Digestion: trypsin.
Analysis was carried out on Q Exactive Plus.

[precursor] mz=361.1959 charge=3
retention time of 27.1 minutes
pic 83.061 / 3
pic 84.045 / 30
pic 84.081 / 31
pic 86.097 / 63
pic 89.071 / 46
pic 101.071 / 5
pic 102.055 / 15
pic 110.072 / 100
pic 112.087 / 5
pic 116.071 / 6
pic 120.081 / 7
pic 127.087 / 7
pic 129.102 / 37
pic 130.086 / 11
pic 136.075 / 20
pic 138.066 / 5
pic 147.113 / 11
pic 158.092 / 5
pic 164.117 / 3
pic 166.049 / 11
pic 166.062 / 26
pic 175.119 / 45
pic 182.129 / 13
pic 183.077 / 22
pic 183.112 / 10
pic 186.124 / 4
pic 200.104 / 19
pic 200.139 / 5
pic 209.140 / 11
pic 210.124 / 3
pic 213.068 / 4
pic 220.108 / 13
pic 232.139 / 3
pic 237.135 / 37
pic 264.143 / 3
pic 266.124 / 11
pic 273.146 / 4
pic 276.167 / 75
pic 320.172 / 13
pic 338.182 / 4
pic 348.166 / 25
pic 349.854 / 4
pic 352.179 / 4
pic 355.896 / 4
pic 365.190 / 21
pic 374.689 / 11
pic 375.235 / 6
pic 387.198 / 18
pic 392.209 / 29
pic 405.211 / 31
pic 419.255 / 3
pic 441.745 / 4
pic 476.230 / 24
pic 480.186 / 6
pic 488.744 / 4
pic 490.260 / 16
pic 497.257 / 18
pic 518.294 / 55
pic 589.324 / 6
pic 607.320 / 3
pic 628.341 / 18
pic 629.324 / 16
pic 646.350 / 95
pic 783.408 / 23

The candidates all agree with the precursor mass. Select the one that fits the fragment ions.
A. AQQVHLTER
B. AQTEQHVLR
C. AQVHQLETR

Choice C, AQVHQLETR. For the b and y ions, the match counts are 5 for A, 4 for B and 9 for C.

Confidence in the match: confident
Assigned peaks:
immonium E-H2O	84.045
immonium L/I	86.097
immonium Q	101.071
immonium E	102.055
immonium H	110.072
immonium R-NH3	112.087
y_1-NH3	158.092
y_1	175.119
b_2-NH3	183.077
b_2	200.104
internal VH-CO	209.140
internal VH	237.135
internal HQ	266.124
y_2	276.167
internal QVH	365.190
y_3-H2O	387.198
y_6 2+	392.209
y_3	405.211
y_7 2+	441.745
y_8-NH3 2+	497.257
y_4	518.294
y_5-H2O	628.341
y_5-NH3	629.324
y_5	646.350
y_6	783.408